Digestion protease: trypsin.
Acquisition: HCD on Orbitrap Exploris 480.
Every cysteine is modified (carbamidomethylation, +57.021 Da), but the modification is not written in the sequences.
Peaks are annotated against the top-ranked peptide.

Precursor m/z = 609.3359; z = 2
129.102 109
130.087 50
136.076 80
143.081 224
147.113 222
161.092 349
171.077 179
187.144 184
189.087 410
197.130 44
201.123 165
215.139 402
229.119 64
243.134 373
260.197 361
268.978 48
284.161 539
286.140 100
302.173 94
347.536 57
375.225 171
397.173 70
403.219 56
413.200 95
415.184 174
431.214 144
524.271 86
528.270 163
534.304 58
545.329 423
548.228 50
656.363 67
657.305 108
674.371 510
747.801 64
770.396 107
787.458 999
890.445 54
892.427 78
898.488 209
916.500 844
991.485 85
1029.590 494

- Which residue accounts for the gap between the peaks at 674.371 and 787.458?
  The observed gap, 113.087, agrees with the residue mass of leucine or isoleucine (L/I), 113.084.

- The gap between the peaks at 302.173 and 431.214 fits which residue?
  The residue mass of glutamate (E) is 129.043, which matches the gap of 129.041.

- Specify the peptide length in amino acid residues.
  The peptide is 11 residues long.

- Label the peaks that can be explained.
  147.11: y1, 260.20: y2, 375.23: y3, 545.33: y5, 674.37: y6, 787.46: y7, 916.50: y8, 1029.59: y9, 189.09: b2, 302.17: b3, 431.21: b4, 129.10: y1-H2O, 130.09: y1-NH3, 656.36: y6-H2O, 898.49: y8-H2O, 171.08: b2-H2O, 284.16: b3-H2O, 413.20: b4-H2O, 161.09: a2, 403.22: a4, 187.14: internal TL-CO, 197.13: internal TL-H2O, 201.12: internal LD-CO, 215.14: internal TL, 229.12: internal LD, 243.13: internal LE, 286.14: internal GLD, 415.18: internal EGLD

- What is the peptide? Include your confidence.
  STLELEGLDIK
Assignment confidence: very strong, 99%
Also possible: n/a